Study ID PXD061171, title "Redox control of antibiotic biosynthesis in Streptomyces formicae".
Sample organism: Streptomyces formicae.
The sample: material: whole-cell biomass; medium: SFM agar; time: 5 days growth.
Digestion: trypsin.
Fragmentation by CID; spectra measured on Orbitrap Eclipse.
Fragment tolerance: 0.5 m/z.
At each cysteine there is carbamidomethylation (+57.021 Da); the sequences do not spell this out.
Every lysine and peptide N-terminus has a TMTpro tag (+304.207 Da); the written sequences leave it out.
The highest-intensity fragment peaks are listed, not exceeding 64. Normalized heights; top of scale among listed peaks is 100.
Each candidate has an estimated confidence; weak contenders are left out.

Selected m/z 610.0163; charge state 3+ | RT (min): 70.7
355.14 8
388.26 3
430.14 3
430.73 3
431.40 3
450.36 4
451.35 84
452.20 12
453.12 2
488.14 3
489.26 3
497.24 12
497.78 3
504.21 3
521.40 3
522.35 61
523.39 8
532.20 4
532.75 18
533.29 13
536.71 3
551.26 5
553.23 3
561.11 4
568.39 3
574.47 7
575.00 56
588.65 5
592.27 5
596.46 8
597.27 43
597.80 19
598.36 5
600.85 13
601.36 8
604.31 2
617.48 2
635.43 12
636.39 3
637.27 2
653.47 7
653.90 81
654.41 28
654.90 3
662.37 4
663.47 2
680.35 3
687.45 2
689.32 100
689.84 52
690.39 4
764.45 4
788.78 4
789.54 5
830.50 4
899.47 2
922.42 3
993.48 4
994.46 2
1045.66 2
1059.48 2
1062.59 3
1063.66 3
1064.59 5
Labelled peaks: 451.35 y1 | 452.20 y1 isotope | 497.24 b6^2+ | 522.35 y2 | 523.39 y2 isotope | 532.75 b7^2+ | 533.29 b2 | 575.00 y8-18^2+ | 597.27 b8^2+ | 635.43 y3 | 636.39 y3 isotope | 653.90 b9^2+ | 662.37 b3 | 663.47 b3 isotope | 689.32 b10^2+ | 764.45 y4 | 922.42 b5 | 993.48 b6 | 994.46 b6 isotope | 1064.59 b7
Proposed peptide: EVEPYAAELAK
Match probability: 0.99
Mods: only the fixed ones | Formula: C71[13C]14H136N14[15N]4O25 | Share of listed intensity explained: 67% | Backbone bonds with an ion: 8 of 10 | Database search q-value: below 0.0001 | Neutral mass: 1827.027 Da